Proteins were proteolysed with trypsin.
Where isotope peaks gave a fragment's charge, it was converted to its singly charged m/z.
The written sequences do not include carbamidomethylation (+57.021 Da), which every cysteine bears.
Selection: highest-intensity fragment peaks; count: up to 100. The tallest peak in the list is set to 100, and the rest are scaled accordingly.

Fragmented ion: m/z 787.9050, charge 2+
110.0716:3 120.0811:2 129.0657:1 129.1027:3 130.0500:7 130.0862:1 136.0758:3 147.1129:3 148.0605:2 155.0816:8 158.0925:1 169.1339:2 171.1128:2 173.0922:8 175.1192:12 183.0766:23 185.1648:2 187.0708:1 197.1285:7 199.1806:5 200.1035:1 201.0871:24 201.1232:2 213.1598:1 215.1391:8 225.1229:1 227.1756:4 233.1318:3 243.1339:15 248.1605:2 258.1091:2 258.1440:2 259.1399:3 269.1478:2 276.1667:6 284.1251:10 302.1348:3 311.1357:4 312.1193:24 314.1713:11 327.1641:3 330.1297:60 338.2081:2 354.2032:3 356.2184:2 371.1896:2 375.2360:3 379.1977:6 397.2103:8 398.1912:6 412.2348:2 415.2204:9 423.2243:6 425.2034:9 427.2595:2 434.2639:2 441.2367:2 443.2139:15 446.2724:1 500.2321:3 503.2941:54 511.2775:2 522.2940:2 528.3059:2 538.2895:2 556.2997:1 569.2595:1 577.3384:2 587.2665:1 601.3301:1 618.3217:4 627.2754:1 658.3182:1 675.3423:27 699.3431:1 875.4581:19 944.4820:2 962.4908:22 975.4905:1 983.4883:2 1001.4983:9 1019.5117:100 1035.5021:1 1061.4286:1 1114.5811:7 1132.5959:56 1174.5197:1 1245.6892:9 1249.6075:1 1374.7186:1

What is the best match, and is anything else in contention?
1) EAEILGSSLGDGAVTR	very high, 99%

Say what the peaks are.
175.1192  y1
276.1667  y2
375.2360  y3
446.2724  y4
503.2941  y5
618.3217  y6
675.3423  y7
875.4581  y9
962.4908  y10
1019.5117  y11
1132.5959  y12
1245.6892  y13
1374.7186  y14
201.0871  b2
330.1297  b3
443.2139  b4
556.2997  b5
158.0925  y1-NH3
259.1399  y2-NH3
658.3182  y7-NH3
944.4820  y10-H2O
1001.4983  y11-H2O
1114.5811  y12-H2O
183.0766  b2-H2O
312.1193  b3-H2O
425.2034  b4-H2O
538.2895  b5-H2O
173.0922  a2
302.1348  a3
415.2204  a4
528.3059  a5
129.0657  int(GA)
171.1128  int(LG)
199.1806  int(IL-CO)
201.1232  int(SL)
215.1391  int(EI-CO)
225.1229  int(EI-H2O)
227.1756  int(IL)
243.1339  int(EI)
258.1440  int(LGS)
314.1713  int(AEI)
338.2081  int(EIL-H2O)
356.2184  int(EIL)

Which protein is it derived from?
Exocyst complex component Sec8 (SFRICE_001731, A0A2H1VE64, Spodoptera frugiperda), residues 655 to 670; number of other genes with the same peptide: 2.

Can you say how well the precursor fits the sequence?
The calculated m/z comes out at 787.9047, for an error of +0.4 ppm.